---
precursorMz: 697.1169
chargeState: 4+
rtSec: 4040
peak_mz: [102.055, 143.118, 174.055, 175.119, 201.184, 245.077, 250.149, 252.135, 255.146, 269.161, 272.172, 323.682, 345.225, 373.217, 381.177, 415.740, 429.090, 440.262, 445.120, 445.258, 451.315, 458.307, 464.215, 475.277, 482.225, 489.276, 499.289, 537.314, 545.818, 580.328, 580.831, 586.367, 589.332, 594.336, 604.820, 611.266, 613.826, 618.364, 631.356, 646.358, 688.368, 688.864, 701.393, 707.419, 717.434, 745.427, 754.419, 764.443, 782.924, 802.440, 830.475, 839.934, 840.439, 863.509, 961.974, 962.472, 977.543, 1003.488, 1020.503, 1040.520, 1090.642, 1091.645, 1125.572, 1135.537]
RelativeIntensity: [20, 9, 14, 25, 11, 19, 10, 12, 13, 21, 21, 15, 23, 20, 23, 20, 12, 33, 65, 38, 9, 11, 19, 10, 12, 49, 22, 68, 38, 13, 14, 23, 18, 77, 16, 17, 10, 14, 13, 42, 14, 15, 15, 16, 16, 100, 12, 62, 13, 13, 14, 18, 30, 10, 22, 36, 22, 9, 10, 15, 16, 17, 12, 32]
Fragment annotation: 175.119: y1 +R, 272.172: y2 +P, 440.262: y4 +PA, 537.314: y5 +P, 269.161: y5 2+, 594.336: y6 +G, 707.419: y7 +L, 764.443: y8 +G, 863.509: y9 +V, 830.475: b5, 415.740: b5 2+, 977.543: b6 +F, 489.276: b6 2+, 1090.642: b7 +L, 545.818: b7 2+, 589.332: b8 2+ +S, 839.934: b13 2+, 961.974: b15 2+ +ED, 255.146: y2-NH3, 580.328: b8-H2O 2+, 688.368: b10-H2O 2+, 688.864: b10-NH3 2+, 245.077: int DE, 252.135: int GPP, 102.055: imm E, 580.831: b8-H2O 2+ isotope, 840.439: b13 2+ isotope, 962.472: b15 2+ isotope, 1091.645: b7 isotope
Proposed peptide: [iTRAQ8plex]-RNSPAFLSTDLGDEDVGLGPPAPR
Match probability: 0.99
PTMs: an iTRAQ 8-plex tag on the N-terminus
Chemical formula: C114[13C]7H193N34[15N]O40
Precursor error: +1.3 ppm
Matched intensity: 52%
Precursor neutral mass: 2784.438 Da
Order not fixed by the main ion series: R1-A5, T9-D13, E14-D15, P21-A22

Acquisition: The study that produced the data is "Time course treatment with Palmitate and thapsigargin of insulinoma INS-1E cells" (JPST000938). This one is from Rattus rattus. Proteins digested, iTRAQ 8-plex labelled, pooled, fractionated by liquid chromatography (fractions each run separately), analysed by LC-MS/MS on LTQ Orbitrap Velos. Sample conditions: material: INS-1E insulinoma cells; strain: INS-1E. The protease here was trypsin. For these measurements the instrument was LTQ Orbitrap Velos and fragmentation was done by HCD.